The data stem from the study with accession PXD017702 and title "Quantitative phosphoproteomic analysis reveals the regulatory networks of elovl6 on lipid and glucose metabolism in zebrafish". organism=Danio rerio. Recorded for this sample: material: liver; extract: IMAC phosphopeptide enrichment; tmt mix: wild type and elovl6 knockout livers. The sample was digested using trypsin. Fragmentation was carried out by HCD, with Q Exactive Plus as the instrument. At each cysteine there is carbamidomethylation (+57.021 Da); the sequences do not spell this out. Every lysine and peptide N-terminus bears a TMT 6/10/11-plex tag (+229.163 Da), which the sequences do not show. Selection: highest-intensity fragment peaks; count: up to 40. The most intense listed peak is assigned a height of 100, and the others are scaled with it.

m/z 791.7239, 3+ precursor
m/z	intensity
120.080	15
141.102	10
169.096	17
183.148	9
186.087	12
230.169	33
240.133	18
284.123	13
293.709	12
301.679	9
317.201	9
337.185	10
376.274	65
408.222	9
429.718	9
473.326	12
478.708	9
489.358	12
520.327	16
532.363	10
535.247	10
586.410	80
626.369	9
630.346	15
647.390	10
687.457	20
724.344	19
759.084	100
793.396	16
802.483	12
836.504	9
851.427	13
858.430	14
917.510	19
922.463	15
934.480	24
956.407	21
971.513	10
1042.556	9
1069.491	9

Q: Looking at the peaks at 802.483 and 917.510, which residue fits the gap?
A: The spacing comes out at 115.027. That corresponds to aspartate (D), residue mass 115.027.

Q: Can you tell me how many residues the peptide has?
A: Its length is 17 residues.

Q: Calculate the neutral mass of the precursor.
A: By the relation M = (m/z − 1.00728) × 3, M is 2372.150 Da.

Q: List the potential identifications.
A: SMS(ph)INNIAGQMDDTPLK
Posterior probability: 0.98

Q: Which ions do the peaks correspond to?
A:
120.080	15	n/a
141.102	10	n/a
169.096	17	n/a
183.148	9	n/a
186.087	12	int GQ
230.169	33	whole tag
240.133	18	n/a
284.123	13	n/a
293.709	12	y3(2+)
301.679	9	n/a
317.201	9	b1
337.185	10	n/a
376.274	65	y1
408.222	9	n/a
429.718	9	n/a
473.326	12	n/a
478.708	9	n/a
489.358	12	y2
520.327	16	n/a
532.363	10	n/a
535.247	10	n/a
586.410	80	y3
626.369	9	n/a
630.346	15	b4-H3PO4
647.390	10	n/a
687.457	20	y4
724.344	19	n/a
759.084	100	n/a
793.396	16	n/a
802.483	12	y5
836.504	9	n/a
851.427	13	n/a
858.430	14	b6-H3PO4
917.510	19	y6
922.463	15	n/a
934.480	24	n/a
956.407	21	b6
971.513	10	b7-H3PO4
1042.556	9	b8-H3PO4
1069.491	9	b7